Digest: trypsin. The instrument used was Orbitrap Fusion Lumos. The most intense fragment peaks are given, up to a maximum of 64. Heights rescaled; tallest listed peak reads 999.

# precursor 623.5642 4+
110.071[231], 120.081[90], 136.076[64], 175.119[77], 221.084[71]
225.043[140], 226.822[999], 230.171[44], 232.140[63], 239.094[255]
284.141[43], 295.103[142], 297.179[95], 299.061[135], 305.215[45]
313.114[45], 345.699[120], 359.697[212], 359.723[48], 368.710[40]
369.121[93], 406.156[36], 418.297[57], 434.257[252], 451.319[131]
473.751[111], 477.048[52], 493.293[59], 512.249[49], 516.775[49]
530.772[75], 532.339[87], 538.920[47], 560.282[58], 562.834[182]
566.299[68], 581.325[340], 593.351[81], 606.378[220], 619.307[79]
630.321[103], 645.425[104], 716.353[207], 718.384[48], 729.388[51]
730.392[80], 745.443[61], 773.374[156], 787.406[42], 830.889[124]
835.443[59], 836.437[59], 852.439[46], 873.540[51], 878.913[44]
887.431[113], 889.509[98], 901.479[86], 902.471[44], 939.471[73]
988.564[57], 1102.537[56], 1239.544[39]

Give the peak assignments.
175.119 → y1
593.351 → y4
297.179 → y4^2
560.282 → y8^2
716.353 → y11^2
773.374 → y12^2
830.889 → y13^2
887.431 → y14^2
434.257 → b1
581.325 → b2
718.384 → b3
359.697 → b3^2
473.751 → b5^2
530.772 → b6^2
939.471 → y7-NH3
1102.537 → y8-NH3
878.913 → y14-NH3^2
619.307 → precursor-NH3^4
110.071 → Imm-H
120.081 → Imm-F
136.076 → Imm-Y
305.215 → tag ion

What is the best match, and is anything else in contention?
(+304.21)-EFHLDNPSQYFTDYVRR (prob. 0.99)
Apparently also in the isolation window: (+304.21)-MELSSLTAVSPVDGR (3+), giving y2 232.140, y6 630.321, y7 729.388, b5 852.439, y9 901.479